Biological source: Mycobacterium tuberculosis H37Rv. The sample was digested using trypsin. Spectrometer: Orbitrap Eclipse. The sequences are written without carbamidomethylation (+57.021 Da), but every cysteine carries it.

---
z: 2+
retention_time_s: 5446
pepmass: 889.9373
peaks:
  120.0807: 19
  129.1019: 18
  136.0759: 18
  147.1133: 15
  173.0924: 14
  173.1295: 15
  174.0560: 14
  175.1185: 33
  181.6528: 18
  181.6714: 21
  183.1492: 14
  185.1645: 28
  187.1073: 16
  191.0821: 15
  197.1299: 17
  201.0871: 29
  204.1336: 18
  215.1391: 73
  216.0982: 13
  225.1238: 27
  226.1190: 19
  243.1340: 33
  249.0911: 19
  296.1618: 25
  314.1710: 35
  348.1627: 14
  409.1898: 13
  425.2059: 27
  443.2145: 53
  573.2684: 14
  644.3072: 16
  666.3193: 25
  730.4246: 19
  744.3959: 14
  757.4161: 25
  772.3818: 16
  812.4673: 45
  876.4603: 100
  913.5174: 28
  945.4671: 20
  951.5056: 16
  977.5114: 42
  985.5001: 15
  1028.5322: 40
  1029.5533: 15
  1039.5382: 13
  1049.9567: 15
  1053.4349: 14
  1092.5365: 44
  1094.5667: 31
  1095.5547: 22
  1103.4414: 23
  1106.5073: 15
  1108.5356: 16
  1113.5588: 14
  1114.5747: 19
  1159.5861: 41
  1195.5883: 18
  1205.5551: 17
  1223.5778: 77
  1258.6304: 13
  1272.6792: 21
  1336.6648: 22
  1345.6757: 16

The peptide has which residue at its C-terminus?
The residue is arginine (R).

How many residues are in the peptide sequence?
16 residues in total.

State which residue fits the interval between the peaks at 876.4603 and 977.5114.
The gap is 101.0511, which matches threonine (T), residue mass 101.0477.

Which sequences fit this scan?
EIAEIMDTPIGTVM(ox)SR [99%]

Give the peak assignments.
876.4603 [y_8], 1223.5778 [y_11], 215.1391 [a_2], 443.2145 [b_4], 812.4673 [y_8-64], 1092.5365 [y_10], 977.5114 [y_9], 1159.5861 [y_11-64], 1028.5322 [y_10-64], 314.1710 [b_3], 175.1185 [y_1], 243.1340 [b_2], 201.0871 [int(AE)], 913.5174 [y_9-64], 225.1238 [b_2-18], 425.2059 [b_4-18], 296.1618 [b_3-18], 666.3193 [y_6], 1336.6648 [y_12], 1205.5551 [y_11-18], 1113.5588 [b_10], 173.0924 [int(AE-28)], 409.1898 [y_3]

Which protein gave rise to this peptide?
ECF RNA polymerase sigma factor SigH (sigH, P9WGH9), residues 168 to 183.

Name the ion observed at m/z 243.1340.
m/z 243.1340 = b_2; the first 2 residues (EI), charge 1+.

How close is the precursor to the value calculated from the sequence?
Using the theoretical m/z of 889.9368, one obtains an error of +0.6 ppm.